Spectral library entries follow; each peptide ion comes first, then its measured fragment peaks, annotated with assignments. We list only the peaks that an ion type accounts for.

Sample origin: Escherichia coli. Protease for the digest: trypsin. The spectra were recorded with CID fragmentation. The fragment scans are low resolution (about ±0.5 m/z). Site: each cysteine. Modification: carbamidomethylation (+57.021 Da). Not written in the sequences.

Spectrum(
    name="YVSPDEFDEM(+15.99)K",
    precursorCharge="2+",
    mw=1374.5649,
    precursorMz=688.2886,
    mzs=[235.1, 263.2, 350.1, 423.2, 429.2, 513.7, 538.2, 544.2, 557.3, 562.3, 606.8, 679.6, 820.3, 953.3, 1026.5, 1027.4, 1113.5, 1114.5],
    intensities=[18.3, 17.9, 16.1, 5.4, 2.3, 11.7, 4.6, 3.5, 81.2, 2.0, 2.7, 26.0, 3.6, 3.0, 51.4, 18.2, 100.0, 34.6],
    label=["a2", "b2", "b3", "y3", "b4-18", "y8^2", "y4", "b5-18", "y9^2", "b5", "y10^2", "p-18^2", "b7-18", "b8", "y8", "y8+i", "y9", "y9+i"]
)
Conf.: almost certain

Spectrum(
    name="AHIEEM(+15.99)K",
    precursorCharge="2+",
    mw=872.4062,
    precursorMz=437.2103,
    mzs=[181.2, 192.1, 209.1, 294.1, 322.2, 401.7, 405.2, 428.0, 451.2, 534.2, 552.2, 553.2, 580.3, 581.2, 665.3, 666.3, 727.2, 728.3],
    intensities=[5.2, 10.9, 38.9, 20.9, 16.7, 22.0, 57.4, 100.0, 6.9, 4.2, 21.0, 4.8, 24.6, 5.8, 75.0, 22.3, 5.7, 3.3],
    label=["a2", "b2-17", "b2", "y2", "b3", "y6^2", "y3-18", "p-18^2", "b4", "y4-18", "y4", "y4+i", "b5", "b5+i", "y5", "y5+i", "b6", "b6+i"]
)
Conf.: almost certain

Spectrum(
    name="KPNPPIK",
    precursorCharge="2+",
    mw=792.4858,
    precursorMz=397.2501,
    mzs=[129.1, 147.2, 209.1, 322.2, 333.3, 437.2, 454.3, 455.2, 568.4, 569.3, 630.4, 631.3, 647.4, 665.4, 666.3],
    intensities=[25.1, 19.8, 35.9, 12.7, 20.3, 7.7, 30.1, 8.4, 21.2, 7.1, 21.9, 6.7, 87.6, 100.0, 55.3],
    label=["y1-18", "y1", "b2-17", "b3-18", "y6^2", "b4", "y4", "y4+i", "y5", "y5+i", "b6-17", "b6-17+i", "b6", "y6", "y6+i"]
)
Conf.: highly likely